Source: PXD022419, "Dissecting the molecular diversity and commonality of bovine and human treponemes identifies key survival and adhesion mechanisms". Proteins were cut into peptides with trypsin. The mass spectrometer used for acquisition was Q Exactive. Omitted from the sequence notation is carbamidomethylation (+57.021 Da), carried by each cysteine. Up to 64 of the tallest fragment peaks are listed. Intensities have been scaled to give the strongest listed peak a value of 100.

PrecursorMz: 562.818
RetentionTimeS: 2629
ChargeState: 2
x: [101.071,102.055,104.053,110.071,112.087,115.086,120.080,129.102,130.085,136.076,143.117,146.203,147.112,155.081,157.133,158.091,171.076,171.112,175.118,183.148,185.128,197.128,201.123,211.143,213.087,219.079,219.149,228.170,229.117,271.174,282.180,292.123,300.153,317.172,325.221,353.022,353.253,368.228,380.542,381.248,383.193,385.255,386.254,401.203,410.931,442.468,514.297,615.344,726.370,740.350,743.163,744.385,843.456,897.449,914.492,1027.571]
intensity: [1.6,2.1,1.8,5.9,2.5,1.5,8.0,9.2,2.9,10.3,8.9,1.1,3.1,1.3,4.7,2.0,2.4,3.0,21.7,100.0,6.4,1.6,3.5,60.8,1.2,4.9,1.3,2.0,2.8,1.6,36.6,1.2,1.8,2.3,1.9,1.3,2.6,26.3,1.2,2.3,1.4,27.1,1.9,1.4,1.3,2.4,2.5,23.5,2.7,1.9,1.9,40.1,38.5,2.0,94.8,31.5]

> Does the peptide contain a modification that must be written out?
Negative.

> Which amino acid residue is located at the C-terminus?
It is arginine (R).

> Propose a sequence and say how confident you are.
1. PLAVETEPLR	0.99

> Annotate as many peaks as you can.
175.118 y1 +R
385.255 y3 +PL
514.297 y4 +E
615.344 y5 +T
744.385 y6 +E
843.456 y7 +V
914.492 y8 +A
1027.571 y9 +L
211.143 b2 +PL
282.180 b3 +A
381.248 b4 +V
158.091 y1-17
271.174 y2-17
368.228 y3-17
726.370 y6-18
183.148 a2
353.253 a4
143.117 internal AV-28
157.133 internal LA-28
171.112 internal AV
185.128 internal LA
201.123 internal VE-28
229.117 internal VE
300.153 internal AVE
401.203 internal AVET
102.055 imm E
112.087 imm R-17

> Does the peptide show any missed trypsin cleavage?
Missed cleavages: none.

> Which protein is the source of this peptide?
Multifunctional fusion protein (msrB, A0AA87NRN5, Treponema medium), residues 169 to 178.